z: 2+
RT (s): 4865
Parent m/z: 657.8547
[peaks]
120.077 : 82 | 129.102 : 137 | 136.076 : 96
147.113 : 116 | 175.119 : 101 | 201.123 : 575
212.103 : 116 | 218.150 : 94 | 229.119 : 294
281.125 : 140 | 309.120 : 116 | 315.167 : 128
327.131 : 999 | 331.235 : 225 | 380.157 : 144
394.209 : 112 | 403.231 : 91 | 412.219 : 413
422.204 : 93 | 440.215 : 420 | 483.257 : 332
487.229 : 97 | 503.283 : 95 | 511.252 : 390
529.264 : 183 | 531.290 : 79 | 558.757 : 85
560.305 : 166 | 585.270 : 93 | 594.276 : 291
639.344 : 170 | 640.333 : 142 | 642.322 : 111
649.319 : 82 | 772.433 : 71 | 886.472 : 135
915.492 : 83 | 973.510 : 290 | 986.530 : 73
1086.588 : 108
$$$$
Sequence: DILSNLQQAANK (0.98)
Mods: none
Formula: C55H95N17O20
Theoretical neutral mass: 1313.6939 Da
Precursor mass error: +0.7 ppm
Intensity explained: 28%
Bond coverage: 7 of 11
Measured neutral mass: 1313.695 Da
Stretches of unproven order: D1-I2, L6-Q7, A9-N11
Assignments:
- y1-18, 129.102
- y1, 147.113
- a2, 201.123
- b2, 229.119
- y3-17, 315.167
- y4, 403.231
- y5, 531.290
- y6-17, 642.322
- y7, 772.433
- y8, 886.472
- y9, 973.510
- y10, 1086.588

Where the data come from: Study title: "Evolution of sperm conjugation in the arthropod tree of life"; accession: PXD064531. Protease for the digest: trypsin. Mass spectrometer: Orbitrap Fusion Lumos.